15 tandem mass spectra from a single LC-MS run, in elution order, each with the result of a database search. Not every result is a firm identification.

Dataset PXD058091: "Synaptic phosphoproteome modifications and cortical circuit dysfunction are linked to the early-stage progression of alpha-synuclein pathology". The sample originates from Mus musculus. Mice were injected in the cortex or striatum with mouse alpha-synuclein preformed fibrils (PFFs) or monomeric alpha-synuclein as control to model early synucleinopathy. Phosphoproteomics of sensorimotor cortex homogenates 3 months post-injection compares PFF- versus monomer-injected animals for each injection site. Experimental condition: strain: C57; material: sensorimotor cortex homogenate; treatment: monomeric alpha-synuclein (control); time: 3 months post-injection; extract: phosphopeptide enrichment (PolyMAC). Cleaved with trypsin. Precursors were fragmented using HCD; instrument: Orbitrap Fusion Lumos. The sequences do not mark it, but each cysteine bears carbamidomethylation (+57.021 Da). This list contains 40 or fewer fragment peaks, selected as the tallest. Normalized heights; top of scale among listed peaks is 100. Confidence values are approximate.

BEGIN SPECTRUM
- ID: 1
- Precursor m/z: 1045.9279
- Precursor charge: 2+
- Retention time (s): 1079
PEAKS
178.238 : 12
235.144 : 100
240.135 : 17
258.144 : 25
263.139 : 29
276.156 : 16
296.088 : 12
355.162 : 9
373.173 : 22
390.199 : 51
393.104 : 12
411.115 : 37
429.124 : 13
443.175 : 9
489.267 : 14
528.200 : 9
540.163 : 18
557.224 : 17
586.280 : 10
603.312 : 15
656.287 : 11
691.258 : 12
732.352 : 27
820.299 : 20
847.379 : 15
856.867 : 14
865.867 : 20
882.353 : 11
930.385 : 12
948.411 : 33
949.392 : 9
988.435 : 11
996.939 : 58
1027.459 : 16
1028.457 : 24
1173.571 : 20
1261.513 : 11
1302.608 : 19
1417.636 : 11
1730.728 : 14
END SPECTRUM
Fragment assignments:
- 276.156: y2 +EK
- 390.199: y3 +N
- 489.267: y4 +V
- 603.312: y5 +N
- 732.352: y6 +E
- 847.379: y7 +D
- 1173.571: y10 +KPT
- 1302.608: y11 +E
- 1417.636: y12 +D
- 263.139: b2 +YV
- 258.144: y2-18
- 373.173: y3-17
- 586.280: y5-17
- 1027.459: y9-18
- 1028.457: y9-17
- 1730.728: y15-98
- 865.867: y15-98^2
- 691.258: b6-98
- 820.299: b7-98
- 1261.513: b11-98
- 235.144: a2
- 996.939: p-98^2
- 443.175: internal-PTDE
- 557.224: internal-PTDEN
- 656.287: internal-PTDENV
First choice: YVES[Phospho]DDEKPTDENVNEK [99%]

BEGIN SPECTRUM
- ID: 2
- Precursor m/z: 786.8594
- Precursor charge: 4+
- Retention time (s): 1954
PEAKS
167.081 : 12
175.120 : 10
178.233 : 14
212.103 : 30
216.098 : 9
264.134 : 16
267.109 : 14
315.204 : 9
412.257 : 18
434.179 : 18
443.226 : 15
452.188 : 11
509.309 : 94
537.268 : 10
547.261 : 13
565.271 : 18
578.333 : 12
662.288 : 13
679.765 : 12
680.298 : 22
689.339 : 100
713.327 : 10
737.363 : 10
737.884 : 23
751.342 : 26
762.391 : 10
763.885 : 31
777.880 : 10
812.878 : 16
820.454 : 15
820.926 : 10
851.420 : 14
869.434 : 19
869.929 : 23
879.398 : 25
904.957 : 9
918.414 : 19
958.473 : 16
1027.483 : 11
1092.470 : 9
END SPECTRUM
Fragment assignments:
- 315.204: y3 +PAK
- 412.257: y4 +P
- 509.309: y5 +P
- 958.473: y9
- 812.878: y15^2
- 918.414: y17^2 +PN
- 267.109: b2 +EH
- 452.188: b4 +AN
- 565.271: b5 +I
- 680.298: b6 +D
- 751.342: b7 +A
- 879.398: b8 +Q
- 578.333: y6-98
- 1027.483: y10-98
- 763.885: y15-98^2
- 869.434: y17-98^2
- 904.957: y18-98^2
- 434.179: b4-18
- 547.261: b5-18
- 662.288: b6-18
- 1092.470: b11-18
- 212.103: internal-PN
- 216.098: internal-QS
- 869.929: y17-98^2 13C
First choice: EHANIDAQSGSQAPNPSTTIS[Phospho]PGKS[Phospho]PPPAK [90%]

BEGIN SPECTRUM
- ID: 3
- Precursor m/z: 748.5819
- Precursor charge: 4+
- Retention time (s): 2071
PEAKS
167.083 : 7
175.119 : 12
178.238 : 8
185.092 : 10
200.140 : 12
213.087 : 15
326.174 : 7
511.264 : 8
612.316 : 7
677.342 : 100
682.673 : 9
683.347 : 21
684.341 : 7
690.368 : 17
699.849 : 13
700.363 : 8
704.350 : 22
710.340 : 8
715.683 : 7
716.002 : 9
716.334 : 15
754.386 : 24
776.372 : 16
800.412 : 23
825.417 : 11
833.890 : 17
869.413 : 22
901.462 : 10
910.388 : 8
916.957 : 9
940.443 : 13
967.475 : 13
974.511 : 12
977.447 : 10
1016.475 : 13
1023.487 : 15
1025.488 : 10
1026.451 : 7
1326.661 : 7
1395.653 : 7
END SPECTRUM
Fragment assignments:
- 175.119: y1 +R
- 677.342: y12^2
- 1026.451: y18^2
- 511.264: b5
- 612.316: b6 +T
- 683.347: b7 +A
- 754.386: b8 +A
- 825.417: b9 +A
- 940.443: b10 +D
- 776.372: y14-98^2
- 833.890: y15-98^2
- 869.413: y16-98^2
- 977.447: y18-98^2
- 185.092: internal-DP-28
- 213.087: internal-DP
First choice: RGPAETAAADSEADT[Phospho]DPEEERIEAGPAR [90%]

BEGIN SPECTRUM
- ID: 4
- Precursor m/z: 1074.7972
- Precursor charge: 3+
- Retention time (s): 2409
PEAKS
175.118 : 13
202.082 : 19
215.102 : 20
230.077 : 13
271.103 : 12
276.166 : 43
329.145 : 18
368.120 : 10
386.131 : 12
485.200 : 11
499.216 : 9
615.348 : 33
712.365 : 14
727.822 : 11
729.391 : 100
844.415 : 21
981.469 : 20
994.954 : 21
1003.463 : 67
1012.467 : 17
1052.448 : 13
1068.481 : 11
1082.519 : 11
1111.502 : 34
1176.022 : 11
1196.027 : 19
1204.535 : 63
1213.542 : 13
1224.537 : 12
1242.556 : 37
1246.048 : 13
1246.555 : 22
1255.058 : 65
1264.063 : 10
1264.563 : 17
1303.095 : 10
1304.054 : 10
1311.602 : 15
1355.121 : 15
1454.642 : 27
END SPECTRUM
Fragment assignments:
- 175.118: y1 +R
- 276.166: y2 +T
- 615.348: y5 +PLE
- 729.391: y6 +N
- 844.415: y7 +D
- 981.469: y8 +H
- 1082.519: y9 +T
- 1242.556: y10 +C
- 1454.642: y12 +PD
- 727.822: y12^2
- 1052.448: y17^2
- 1304.054: y22^2
- 215.102: b2 +VD
- 329.145: b3 +N
- 712.365: y6-17
- 1224.537: y10-18
- 1003.463: y17-98^2
- 1111.502: y19-98^2
- 1176.022: y20-98^2
- 1204.535: y21-98^2
- 1255.058: y22-98^2
- 1311.602: y23-98^2
- 1355.121: y24-98^2
- 485.200: b5-18
- 202.082: internal-NS
- 230.077: internal-DN
First choice: VDNSSLTGESEPQTRS[Phospho]PDCTHDNPLETR [90%]; VDNSSLTGESEPQT[Phospho]RSPDCTHDNPLETR [5%]
The site of the modification is ambiguous.

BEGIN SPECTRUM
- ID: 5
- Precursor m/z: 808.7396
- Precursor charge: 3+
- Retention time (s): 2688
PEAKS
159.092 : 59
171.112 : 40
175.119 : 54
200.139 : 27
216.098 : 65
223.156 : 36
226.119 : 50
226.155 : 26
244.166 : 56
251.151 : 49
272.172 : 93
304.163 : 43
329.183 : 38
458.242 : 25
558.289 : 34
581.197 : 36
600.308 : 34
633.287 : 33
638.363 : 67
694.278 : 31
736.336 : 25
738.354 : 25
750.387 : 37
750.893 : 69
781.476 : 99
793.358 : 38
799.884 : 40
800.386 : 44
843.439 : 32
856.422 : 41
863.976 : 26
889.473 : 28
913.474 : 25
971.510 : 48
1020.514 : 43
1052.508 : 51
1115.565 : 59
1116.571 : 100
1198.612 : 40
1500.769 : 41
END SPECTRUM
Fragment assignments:
- 175.119: y1 +R
- 304.163: y2 +E
- 633.287: y5 +AEE
- 889.473: y7 +KK
- 1115.565: y9 +PE
- 558.289: y9^2
- 171.112: b2 +GI
- 1198.612: y10-98
- 750.387: y13-98^2
- 1052.508: b19-17^2
- 329.183: internal-ISQ
First choice: GISQTNLITTVT[Phospho]PEKKAEEER [85%]; anything else [15%]

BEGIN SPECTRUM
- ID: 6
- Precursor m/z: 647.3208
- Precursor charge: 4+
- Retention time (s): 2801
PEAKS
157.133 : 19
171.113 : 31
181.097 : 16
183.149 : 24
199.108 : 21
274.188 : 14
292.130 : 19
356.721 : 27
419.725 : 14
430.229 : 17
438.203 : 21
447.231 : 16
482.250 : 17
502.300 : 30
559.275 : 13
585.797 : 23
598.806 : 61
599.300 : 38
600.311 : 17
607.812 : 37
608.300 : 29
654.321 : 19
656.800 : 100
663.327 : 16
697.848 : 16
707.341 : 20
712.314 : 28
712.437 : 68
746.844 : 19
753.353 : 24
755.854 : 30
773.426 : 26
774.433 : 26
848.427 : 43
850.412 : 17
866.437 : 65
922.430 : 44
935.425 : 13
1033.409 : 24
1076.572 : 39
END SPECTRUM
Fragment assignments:
- 447.231: y4
- 773.426: y7 +PTK
- 656.800: y12^2
- 438.203: y12^3
- 755.854: y14^2 +PT
- 753.353: b7
- 866.437: b8 +L
- 482.250: b9^2 +P
- 1076.572: b10 +L
- 607.812: y12-98^2
- 746.844: y14-18^2
- 848.427: b8-18
- 157.133: a2
- 171.113: internal-PT-28
- 181.097: internal-PT-18
- 199.108: internal-PT
First choice: ALEQSHSLPLPTPSSTS[Phospho]PTKGNTR [50%]; ALEQSHSLPLPTPSS[Phospho]TSPTKGNTR [20%]; ALEQSHSLPLPTPSST[Phospho]SPTKGNTR [10%]; ALEQSHSLPLPTPS[Phospho]STSPTKGNTR [10%]
The site of the modification is ambiguous.

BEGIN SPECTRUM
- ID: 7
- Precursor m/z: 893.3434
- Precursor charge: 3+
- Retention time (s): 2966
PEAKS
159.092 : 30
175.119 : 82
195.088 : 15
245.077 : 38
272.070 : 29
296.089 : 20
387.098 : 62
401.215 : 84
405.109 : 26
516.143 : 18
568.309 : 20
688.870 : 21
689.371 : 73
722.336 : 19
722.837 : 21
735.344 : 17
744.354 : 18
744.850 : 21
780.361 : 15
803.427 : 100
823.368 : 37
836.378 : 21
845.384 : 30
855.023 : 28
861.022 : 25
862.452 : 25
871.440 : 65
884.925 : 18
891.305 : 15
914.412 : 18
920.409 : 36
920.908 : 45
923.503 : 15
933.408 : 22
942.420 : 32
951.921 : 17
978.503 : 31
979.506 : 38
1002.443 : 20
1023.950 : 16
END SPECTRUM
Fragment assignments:
- 175.119: y1 +R
- 401.215: y3 +PE
- 405.109: b3 +ECD
- 891.305: b7
- 923.503: y8-98
- 744.354: y12-98^2
- 845.384: y14-98^2
- 942.420: y16-98^2
- 1023.950: y17-98^2
- 272.070: b2-18
- 387.098: b3-18
- 516.143: b4-18
- 159.092: Imm-W
- 744.850: y12-98^2 13C
First choice: ECDEYGHSDSCWMPVRTS[Phospho]PER [80%]; ECDEYGHSDSCWMPVRT[Phospho]SPER [10%]
The site of the modification is ambiguous.

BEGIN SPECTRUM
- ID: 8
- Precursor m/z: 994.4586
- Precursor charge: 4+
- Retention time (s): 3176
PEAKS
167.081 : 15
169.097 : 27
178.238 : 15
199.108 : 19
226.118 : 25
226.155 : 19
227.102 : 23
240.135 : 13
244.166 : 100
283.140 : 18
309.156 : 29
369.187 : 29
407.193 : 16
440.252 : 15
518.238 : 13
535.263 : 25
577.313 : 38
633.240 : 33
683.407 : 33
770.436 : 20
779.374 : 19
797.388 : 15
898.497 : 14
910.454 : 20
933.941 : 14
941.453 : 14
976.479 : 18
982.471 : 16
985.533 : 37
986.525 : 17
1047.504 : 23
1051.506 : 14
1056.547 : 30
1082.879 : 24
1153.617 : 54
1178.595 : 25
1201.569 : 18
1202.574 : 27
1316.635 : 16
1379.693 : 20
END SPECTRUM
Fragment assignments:
- 244.166: y2 +PK
- 683.407: y7
- 770.436: y8 +S
- 898.497: y10 +GA
- 985.533: y11 +S
- 1153.617: y13 +PA
- 577.313: y13^2
- 1379.693: y15 +PE
- 226.155: y2-18
- 283.140: b3-17
- 369.187: b4-98
- 633.240: b6-98
- 169.097: internal-PA
- 199.108: internal-TP
- 226.118: internal-PGA
- 227.102: internal-PE
- 240.135: internal-PAA
- 407.193: internal-PPPD
- 440.252: internal-PGATI
First choice: GNKS[Phospho]PS[Phospho]PPPDGSPAATPEIRVNHEPEPASGASPGATIPK [55%]; GNKS[Phospho]PSPPPDGS[Phospho]PAATPEIRVNHEPEPASGASPGATIPK [15%]; GNKS[Phospho]PSPPPDGSPAAT[Phospho]PEIRVNHEPEPASGASPGATIPK [10%]; anything else [20%]
The site of the modification is ambiguous.

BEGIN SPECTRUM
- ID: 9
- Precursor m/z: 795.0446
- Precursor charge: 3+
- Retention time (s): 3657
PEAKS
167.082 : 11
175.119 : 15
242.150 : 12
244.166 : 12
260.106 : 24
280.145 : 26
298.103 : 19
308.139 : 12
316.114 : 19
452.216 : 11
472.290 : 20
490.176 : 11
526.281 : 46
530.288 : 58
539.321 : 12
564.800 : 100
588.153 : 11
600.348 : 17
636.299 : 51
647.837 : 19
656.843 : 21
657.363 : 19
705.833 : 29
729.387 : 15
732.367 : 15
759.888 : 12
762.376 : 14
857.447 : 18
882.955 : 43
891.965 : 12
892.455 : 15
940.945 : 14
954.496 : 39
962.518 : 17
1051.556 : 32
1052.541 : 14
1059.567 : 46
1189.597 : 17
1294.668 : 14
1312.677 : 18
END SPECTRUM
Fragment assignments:
- 175.119: y1 +R
- 472.290: y4 +PSL
- 600.348: y6 +GA
- 729.387: y7 +E
- 857.447: y9 +GA
- 954.496: y10 +P
- 1051.556: y11 +P
- 526.281: y11^2
- 940.945: y20^2
- 260.106: b2 +VC
- 891.965: y20-98^2
- 762.376: p-98^3
- 452.216: internal-PPGAE
First choice: VCVGSPPGPGLGSS[Phospho]PPGAEGAPSLR [55%]; VCVGSPPGPGLGS[Phospho]SPPGAEGAPSLR [25%]; VCVGS[Phospho]PPGPGLGSSPPGAEGAPSLR [10%]
The site of the modification is ambiguous.

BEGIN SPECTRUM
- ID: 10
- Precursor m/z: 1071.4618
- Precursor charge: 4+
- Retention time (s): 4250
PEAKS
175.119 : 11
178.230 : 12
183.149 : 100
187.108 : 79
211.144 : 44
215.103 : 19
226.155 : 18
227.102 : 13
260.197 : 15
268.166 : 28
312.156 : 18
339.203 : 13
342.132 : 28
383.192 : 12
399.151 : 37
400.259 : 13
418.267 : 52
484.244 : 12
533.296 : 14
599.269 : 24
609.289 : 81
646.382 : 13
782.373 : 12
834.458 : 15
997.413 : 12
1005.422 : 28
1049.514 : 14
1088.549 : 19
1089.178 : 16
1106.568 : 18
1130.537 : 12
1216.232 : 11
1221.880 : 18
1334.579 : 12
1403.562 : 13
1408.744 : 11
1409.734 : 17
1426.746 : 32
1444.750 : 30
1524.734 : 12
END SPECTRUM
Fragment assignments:
- 260.197: y2 +IK
- 418.267: y4 +GT
- 533.296: y5 +D
- 646.382: y6 +L
- 834.458: y8 +TS
- 1106.568: y11 +GSQ
- 215.103: b2 +DV
- 312.156: b3 +P
- 400.259: y4-18
- 1426.746: y14-18
- 187.108: a2
- 268.166: internal-PLG
- 339.203: internal-PLQ
- 342.132: internal-PED
- 399.151: internal-GPED
- 484.244: internal-PKEE
- 599.269: internal-PKEED
- 609.289: internal-PLGPED
First choice: DVPLGPEDPKEEDGS[Phospho]FDYS[Phospho]DEDNKPLQGSQTSLDGTIK [15%]; DVPLGPEDPKEEDGS[Phospho]FDYSDEDNKPLQGS[Phospho]QTSLDGTIK [15%]; DVPLGPEDPKEEDGSFDYS[Phospho]DEDNKPLQGS[Phospho]QTSLDGTIK [10%]; DVPLGPEDPKEEDGS[Phospho]FDY[Phospho]SDEDNKPLQGSQTSLDGTIK [5%]; anything else [55%]
The site of the modification is ambiguous.

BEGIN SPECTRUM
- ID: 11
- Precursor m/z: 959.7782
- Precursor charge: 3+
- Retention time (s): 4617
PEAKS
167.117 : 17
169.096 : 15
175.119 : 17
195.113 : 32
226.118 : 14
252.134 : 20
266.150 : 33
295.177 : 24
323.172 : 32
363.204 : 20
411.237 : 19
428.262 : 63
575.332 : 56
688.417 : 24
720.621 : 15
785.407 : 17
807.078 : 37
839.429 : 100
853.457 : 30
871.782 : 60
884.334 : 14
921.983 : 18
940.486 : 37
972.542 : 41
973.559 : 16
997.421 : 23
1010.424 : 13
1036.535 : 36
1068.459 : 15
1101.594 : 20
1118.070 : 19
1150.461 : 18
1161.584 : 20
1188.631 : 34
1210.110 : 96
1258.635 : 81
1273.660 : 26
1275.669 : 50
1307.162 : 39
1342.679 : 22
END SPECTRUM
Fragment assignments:
- 175.119: y1 +R
- 428.262: y4 +PGV
- 575.332: y5 +F
- 688.417: y6 +I
- 1101.594: y10
- 1188.631: y11 +S
- 1275.669: y12 +S
- 226.118: b2 +QP
- 411.237: y4-17
- 1258.635: y12-17
First choice: QPS[Phospho]RESTDGSINSYSSEGNLIFPGVR [20%]; QPSRESTDGS[Phospho]INSYSSEGNLIFPGVR [20%]; QPSRES[Phospho]TDGSINSYSSEGNLIFPGVR [20%]; QPSRESTDGSINS[Phospho]YSSEGNLIFPGVR [10%]; anything else [30%]
The site of the modification is ambiguous.

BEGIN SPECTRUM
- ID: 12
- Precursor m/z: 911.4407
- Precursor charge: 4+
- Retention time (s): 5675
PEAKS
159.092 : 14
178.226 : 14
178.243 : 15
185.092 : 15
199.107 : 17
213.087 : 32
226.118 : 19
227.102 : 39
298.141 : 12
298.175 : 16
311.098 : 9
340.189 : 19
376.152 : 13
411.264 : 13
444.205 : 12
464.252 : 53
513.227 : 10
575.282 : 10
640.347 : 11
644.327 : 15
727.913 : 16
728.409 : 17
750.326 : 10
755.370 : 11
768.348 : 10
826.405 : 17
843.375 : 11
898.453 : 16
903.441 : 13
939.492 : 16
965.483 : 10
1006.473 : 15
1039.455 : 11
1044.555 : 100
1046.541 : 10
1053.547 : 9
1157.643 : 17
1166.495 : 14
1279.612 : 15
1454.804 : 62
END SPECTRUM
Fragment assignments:
- 1044.555: y9
- 1157.643: y10 +I
- 1454.804: y13 +PSL
- 727.913: y13^2
- 185.092: b2 +SP
- 843.375: b9
- 728.409: y6-17
- 768.348: b8-18
- 298.175: internal-IPS
First choice: SPQGLSDTGY[Phospho]SSDGISGSLGEIPSLIPSDEKDLLK [15%]; SPQGLSDTGYSSDGIS[Phospho]GSLGEIPSLIPSDEKDLLK [10%]; SPQGLSDTGYS[Phospho]SDGISGSLGEIPSLIPSDEKDLLK [10%]; SPQGLSDTGYSS[Phospho]DGISGSLGEIPSLIPSDEKDLLK [10%]; anything else [55%]
The site of the modification is ambiguous.

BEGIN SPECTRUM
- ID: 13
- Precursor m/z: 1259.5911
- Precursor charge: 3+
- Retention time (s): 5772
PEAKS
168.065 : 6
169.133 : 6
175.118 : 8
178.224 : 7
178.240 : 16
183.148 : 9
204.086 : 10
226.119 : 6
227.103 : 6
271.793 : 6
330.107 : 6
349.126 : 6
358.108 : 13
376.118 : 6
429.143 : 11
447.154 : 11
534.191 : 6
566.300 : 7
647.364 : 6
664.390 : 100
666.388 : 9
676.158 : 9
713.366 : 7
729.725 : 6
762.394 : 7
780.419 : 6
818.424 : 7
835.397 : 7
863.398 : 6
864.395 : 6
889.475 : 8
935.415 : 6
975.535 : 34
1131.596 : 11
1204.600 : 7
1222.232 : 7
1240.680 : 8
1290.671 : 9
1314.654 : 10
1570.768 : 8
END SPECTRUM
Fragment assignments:
- 175.118: y1 +R
- 664.390: y6
- 975.535: y9 +PVD
- 1290.671: y12 +TDV
- 376.118: b3 +[Acetyl]-MDS
- 447.154: b4 +A
- 534.191: b5 +S
- 647.364: y6-17
- 762.394: y7-17
- 358.108: b3-18
- 429.143: b4-18
First choice: [Acetyl]-MDSASQDINLNS[Phospho]PNKGVLSDFMTDVPVDPGVVHR [35%]; [Acetyl]-MDSASQDINLNSPNKGVLS[Phospho]DFMTDVPVDPGVVHR [20%]; anything else [45%]
The site of the modification is ambiguous.

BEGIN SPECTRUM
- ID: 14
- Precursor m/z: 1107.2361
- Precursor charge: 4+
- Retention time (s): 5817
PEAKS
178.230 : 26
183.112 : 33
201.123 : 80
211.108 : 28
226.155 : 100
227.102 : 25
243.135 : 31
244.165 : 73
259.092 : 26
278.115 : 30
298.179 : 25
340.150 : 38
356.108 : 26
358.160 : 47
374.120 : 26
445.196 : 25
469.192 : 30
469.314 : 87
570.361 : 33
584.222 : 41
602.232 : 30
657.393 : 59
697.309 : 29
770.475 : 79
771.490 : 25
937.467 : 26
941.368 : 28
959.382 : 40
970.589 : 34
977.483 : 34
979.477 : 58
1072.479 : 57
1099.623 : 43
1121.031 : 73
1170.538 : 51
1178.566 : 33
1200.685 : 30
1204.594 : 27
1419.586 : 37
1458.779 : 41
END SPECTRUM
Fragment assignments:
- 244.165: y2 +PK
- 469.314: y4 +PK
- 570.361: y5 +T
- 657.393: y6 +S
- 770.475: y7 +L
- 970.589: y9 +SI
- 1099.623: y10 +E
- 1200.685: y11 +T
- 1458.779: y13 +EE
- 358.160: b3 +EVE
- 602.232: b5 +ED
- 959.382: b8 +LDE
- 1072.479: b9 +L
- 226.155: y2-18
- 1121.031: y21-98^2
- 211.108: b2-18
- 340.150: b3-18
- 469.192: b4-18
- 584.222: b5-18
- 697.309: b6-18
- 941.368: b8-18
- 1419.586: b12-18
- 201.123: a2
- 227.102: internal-PE
- 243.135: internal-EL
- 259.092: internal-EE
- 278.115: internal-YN
- 356.108: internal-EED-18
- 374.120: internal-EED
- 445.196: internal-DSLE
First choice: EVEEDLDELYDSLEMYNPS[Phospho]DSGPEMEETESILSTPKPK [45%]; EVEEDLDELYDSLEMYNPSDS[Phospho]GPEMEETESILSTPKPK [40%]
The site of the modification is ambiguous.

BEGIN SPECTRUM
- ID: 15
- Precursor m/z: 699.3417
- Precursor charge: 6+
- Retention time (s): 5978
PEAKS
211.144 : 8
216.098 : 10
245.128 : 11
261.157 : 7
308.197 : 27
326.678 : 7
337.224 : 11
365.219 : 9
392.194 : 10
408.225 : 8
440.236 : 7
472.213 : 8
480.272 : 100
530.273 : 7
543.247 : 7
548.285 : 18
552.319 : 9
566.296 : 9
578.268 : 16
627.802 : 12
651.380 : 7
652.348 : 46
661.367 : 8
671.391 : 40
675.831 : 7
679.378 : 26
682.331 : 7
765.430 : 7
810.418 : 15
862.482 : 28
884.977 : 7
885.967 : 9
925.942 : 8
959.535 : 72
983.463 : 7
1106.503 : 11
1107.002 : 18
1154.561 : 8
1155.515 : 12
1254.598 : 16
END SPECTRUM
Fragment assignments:
- 261.157: y2 +NK
- 408.225: y3 +F
- 652.348: y5 +PF
- 326.678: y5^2
- 765.430: y6 +L
- 862.482: y7 +P
- 959.535: y8 +P
- 480.272: y8^2
- 884.977: y17^2
- 216.098: b2 +SQ
- 472.213: b4 +QQ
- 578.268: b10^2
- 1254.598: b11 +V
- 627.802: b11^2
- 1106.503: b21-98^2
- 211.144: internal-IP
- 245.128: internal-PF
- 308.197: internal-PPL
- 365.219: internal-IPGP
- 552.319: internal-PPLPF
- 1107.002: b21-98^2 13C
First choice: SQQQKPEEEAVSSSQS[Phospho]PTATEIPGPLGSGLMPPLPFFNK [55%]; SQQQKPEEEAVSS[Phospho]SQSPTATEIPGPLGSGLMPPLPFFNK [10%]; SQQQKPEEEAVSSS[Phospho]QSPTATEIPGPLGSGLMPPLPFFNK [10%]; anything else [25%]
The site of the modification is ambiguous.